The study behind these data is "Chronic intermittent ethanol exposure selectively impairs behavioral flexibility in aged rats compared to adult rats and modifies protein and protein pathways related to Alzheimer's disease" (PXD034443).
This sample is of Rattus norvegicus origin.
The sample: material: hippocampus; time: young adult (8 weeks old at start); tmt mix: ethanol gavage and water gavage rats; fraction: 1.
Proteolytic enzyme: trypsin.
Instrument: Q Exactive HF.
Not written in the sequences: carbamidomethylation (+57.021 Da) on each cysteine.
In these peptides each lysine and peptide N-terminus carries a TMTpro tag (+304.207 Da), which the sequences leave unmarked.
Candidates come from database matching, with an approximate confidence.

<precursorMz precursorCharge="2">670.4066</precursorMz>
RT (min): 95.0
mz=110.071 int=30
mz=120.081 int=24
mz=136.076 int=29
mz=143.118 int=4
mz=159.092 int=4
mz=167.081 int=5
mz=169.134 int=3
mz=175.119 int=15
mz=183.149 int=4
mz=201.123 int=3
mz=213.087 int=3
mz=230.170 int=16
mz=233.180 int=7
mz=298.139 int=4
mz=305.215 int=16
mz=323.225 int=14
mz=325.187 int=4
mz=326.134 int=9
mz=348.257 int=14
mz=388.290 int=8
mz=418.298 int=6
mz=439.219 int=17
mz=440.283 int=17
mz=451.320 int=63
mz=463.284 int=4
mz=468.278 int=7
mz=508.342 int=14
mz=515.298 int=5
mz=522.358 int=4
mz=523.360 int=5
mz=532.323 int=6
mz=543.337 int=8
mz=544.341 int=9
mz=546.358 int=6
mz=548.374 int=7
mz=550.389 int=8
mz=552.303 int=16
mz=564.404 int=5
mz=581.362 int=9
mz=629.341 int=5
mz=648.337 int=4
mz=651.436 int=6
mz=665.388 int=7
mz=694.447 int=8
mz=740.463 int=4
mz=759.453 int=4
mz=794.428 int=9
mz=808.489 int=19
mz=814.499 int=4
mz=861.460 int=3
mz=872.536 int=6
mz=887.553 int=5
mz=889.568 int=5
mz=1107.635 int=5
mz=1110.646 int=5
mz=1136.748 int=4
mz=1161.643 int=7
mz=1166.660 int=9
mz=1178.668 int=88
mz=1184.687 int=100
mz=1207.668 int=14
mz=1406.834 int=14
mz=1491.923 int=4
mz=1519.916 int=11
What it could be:
1. YILNPLFR (secure)
Theoretical neutral mass: 1338.7984 Da
Precursor mass error: +0.1 ppm
Intensity explained: 22%
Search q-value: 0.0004
Measured neutral mass: 1338.799 Da
Order not fixed by the main ion series: P5-F7
Assignments: 175.119: y1, 532.323: y4, 759.453: y6, 872.536: y7, 468.278: b1, 581.362: b2, 694.447: b3, 808.489: b4, 515.298: y4-NH3, 629.341: y5-NH3, 440.283: a1, 120.081: Imm-F, 136.076: Imm-Y, 305.215: cleaved tag